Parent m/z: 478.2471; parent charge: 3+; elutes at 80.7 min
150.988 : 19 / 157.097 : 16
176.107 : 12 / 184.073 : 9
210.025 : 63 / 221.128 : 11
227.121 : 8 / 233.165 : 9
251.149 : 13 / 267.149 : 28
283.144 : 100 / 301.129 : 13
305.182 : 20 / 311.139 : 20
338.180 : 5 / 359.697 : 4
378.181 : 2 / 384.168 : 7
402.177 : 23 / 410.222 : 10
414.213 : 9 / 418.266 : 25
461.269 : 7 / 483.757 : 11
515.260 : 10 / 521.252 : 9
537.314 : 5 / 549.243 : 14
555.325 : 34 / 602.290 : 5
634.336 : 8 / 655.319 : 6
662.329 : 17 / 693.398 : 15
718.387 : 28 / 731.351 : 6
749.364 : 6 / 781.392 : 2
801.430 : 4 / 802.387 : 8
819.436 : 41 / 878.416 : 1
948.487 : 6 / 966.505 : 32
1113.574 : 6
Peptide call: GVYFFTYHLSAK (very high)
Precursor error: +0.5 ppm
Cleavages seen: 8 of 11
From protein: Complement C1q subcomponent subunit B (C1QB, C0HBS7)
Location: 167-178
Observed mass: 1431.719 Da
Order taken from the database: G1-V2, S10-K12
Peaks accounted for: 819.44 y7, 555.33 y5, 966.51 y8, 718.39 y6, 418.27 y4, 402.18 internal TYH, 305.18 y3, 157.10 b2, 549.24 internal FTYH, 483.76 y8(2+), 515.26 internal TYHL, 410.22 y7(2+), 414.21 internal YHL, 384.17 internal TYH-H2O, 948.49 y8-H2O, 1113.57 y9, 537.31 y5-H2O, 338.18 internal HLS, 801.43 y7-H2O, 359.70 y6(2+), 878.42 b7

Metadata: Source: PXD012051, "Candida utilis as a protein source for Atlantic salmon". The sample is from Salmo salar. Protein cleavage by trypsin. The peptides were measured on Q Exactive.